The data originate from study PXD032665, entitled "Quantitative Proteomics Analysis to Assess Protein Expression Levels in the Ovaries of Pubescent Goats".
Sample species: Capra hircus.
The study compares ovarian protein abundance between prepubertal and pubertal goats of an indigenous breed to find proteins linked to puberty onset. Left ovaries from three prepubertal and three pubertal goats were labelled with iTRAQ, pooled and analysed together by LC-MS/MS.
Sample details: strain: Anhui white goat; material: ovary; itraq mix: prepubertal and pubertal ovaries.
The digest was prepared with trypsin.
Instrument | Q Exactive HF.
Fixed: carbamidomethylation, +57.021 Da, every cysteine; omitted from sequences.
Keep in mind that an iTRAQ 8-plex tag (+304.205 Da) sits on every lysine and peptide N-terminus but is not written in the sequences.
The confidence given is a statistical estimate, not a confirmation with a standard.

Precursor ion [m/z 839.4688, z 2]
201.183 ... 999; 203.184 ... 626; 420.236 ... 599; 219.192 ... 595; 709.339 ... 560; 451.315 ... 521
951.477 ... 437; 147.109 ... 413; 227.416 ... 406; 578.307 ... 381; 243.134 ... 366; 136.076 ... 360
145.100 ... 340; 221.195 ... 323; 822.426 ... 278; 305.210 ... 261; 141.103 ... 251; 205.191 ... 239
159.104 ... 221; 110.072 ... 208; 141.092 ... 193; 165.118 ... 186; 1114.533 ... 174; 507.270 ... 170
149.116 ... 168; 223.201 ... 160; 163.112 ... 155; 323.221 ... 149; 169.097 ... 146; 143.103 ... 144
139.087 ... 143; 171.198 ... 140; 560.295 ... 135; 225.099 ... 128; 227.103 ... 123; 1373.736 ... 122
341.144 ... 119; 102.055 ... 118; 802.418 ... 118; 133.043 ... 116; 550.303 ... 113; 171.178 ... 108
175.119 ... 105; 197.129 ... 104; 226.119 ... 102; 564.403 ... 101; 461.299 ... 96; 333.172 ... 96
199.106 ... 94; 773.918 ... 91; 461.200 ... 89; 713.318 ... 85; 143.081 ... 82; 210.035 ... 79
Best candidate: DSAMLEYLK - very strong
Elemental formula: C61[13C]14H124N16[15N]2O22S | Calculated mass: 1676.9269 Da | Mass error: -2.3 ppm | Matched intensity: 33% | Bonds covered: 8 of 8 | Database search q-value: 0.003
Ion assignments:
imm. E	102.06
imm. Y	136.08
intact tag	305.21
b(1)	420.24
y(1)	451.32
b(2)	507.27
a(3)	550.30
b(3)-H2O	560.30
y(2)	564.40
b(3)	578.31
b(4)	709.34
b(5)	822.43
b(6)	951.48
b(7)	1114.53